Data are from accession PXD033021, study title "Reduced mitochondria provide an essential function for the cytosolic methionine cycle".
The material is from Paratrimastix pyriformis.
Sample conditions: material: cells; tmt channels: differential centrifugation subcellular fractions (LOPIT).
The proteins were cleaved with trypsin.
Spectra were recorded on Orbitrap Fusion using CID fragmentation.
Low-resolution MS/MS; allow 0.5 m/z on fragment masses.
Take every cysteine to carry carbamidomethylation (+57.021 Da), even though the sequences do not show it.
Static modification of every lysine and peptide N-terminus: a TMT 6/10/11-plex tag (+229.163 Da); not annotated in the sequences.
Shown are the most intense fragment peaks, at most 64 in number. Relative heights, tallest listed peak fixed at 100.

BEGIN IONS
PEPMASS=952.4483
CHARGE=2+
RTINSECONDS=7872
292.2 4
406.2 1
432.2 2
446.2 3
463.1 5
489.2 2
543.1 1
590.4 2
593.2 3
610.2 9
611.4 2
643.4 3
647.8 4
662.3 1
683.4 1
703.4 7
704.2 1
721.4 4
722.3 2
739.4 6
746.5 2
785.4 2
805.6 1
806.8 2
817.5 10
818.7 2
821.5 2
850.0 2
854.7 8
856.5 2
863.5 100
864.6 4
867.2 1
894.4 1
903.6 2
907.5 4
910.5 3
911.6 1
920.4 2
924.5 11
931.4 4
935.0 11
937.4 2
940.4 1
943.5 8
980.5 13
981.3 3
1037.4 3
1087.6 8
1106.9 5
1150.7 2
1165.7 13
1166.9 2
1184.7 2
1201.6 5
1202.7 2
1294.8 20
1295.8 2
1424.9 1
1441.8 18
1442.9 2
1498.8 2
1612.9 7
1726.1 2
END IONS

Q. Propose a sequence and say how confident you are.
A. VCTLNYGQEFGNLC
Certainty: 0.99
Not ruled out: n/a

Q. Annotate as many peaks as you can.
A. {"292.2": "y2", "406.2": "y3", "446.2": "y4-NH3", "590.4": "b3", "610.2": "y5", "611.4": "y5 isotope", "703.4": "b4", "704.2": "b4 isotope", "721.4": "y6-H2O", "739.4": "y6", "817.5": "b5", "907.5": "y8-NH3", "924.5": "y8", "943.5": "prec-H2O^2", "980.5": "b6", "1087.6": "y9", "1165.7": "b8", "1201.6": "y10", "1202.7": "y10 isotope", "1294.8": "b9", "1295.8": "b9 isotope", "1441.8": "b10", "1442.9": "b10 isotope", "1498.8": "b11", "1612.9": "b12"}

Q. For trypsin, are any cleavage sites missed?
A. There are none.

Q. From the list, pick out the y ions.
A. y2, y3, y5, y6, y8, y9 and y10.

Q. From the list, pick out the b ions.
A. b3, b4, b5, b6, b8, b9, b10, b11 and b12.